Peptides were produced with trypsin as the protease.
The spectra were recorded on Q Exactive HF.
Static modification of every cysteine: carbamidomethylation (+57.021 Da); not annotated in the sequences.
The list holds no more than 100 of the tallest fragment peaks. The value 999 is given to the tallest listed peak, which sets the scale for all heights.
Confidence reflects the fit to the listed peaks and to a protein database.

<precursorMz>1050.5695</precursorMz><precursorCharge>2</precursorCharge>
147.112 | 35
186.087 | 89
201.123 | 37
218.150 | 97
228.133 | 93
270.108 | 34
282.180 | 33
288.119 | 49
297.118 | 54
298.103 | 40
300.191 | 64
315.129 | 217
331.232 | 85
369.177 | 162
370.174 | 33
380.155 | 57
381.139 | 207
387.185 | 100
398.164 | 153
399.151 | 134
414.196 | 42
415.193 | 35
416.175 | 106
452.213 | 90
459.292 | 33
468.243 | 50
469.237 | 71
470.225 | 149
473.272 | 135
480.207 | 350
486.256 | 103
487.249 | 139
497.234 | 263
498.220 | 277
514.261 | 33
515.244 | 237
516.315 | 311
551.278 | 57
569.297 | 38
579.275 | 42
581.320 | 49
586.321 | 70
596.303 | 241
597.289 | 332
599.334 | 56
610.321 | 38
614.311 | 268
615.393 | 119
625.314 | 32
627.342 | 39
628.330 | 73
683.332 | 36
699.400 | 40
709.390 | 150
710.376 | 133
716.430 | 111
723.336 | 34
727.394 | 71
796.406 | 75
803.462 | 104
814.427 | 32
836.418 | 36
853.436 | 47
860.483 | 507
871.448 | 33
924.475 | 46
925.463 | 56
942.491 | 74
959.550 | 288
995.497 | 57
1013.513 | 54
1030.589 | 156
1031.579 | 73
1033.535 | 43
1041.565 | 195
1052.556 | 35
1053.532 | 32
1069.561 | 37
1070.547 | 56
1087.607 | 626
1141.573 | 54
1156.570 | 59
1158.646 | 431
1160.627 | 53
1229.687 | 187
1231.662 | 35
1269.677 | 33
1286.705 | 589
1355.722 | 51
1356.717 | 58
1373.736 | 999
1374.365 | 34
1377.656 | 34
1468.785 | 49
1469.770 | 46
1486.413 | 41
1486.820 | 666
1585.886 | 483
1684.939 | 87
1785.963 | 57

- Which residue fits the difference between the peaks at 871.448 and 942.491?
  Delta = 71.043; match: alanine (A) (residue mass 71.037).

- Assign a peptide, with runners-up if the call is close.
  QGETVVISGAAGAVGSTVGQIAK
Match confidence: 0.99

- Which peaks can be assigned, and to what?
  * 147.11 = y1
* 186.09 = b2
* 201.12 = y2-NH3
* 218.15 = y2
* 228.13 = internal-GAV
* 270.11 = internal-GET-H2O
* 282.18 = internal-TVV-H2O
* 288.12 = internal-GET
* 297.12 = b3-H2O
* 298.10 = b3-NH3
* 300.19 = internal-TVV
* 315.13 = b3
* 331.23 = y3
* 387.19 = internal-GETV
* 398.16 = b4-H2O
* 399.15 = b4-NH3
* 416.18 = b4
* 459.29 = y4
* 487.25 = a5
* 497.23 = b5-H2O
* 498.22 = b5-NH3
* 515.24 = b5
* 516.32 = y5
* 586.32 = a6
* 596.30 = b6-H2O
* 597.29 = b6-NH3
* 614.31 = b6
* 699.40 = y7-NH3
* 709.39 = b7-H2O
* 710.38 = b7-NH3
* 716.43 = y7
* 727.39 = b7
* 796.41 = b8-H2O
* 803.46 = y8
* 814.43 = b8
* 853.44 = b9-H2O
* 860.48 = y9
* 871.45 = b9
* 924.48 = b10-H2O
* 925.46 = b10-NH3
* 942.49 = b10
* 959.55 = y10
* 1013.51 = b11
* 1030.59 = y11
* 1041.57 = prec-H2O 2+
* 1053.53 = b12-NH3
* 1070.55 = b12
* 1087.61 = y12
* 1141.57 = b13
* 1158.65 = y13
* 1229.69 = y14
* 1269.68 = y15-NH3
* 1286.71 = y15
* 1355.72 = y16-H2O
* 1356.72 = y16-NH3
* 1373.74 = y16
* 1486.82 = y17
* 1585.89 = y18
* 1684.94 = y19

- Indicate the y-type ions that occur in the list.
  y1, y2, y3, y4, y5, y7, y8, y9, y10, y11, y12, y13, y14, y15, y16, y17, y18 and y19.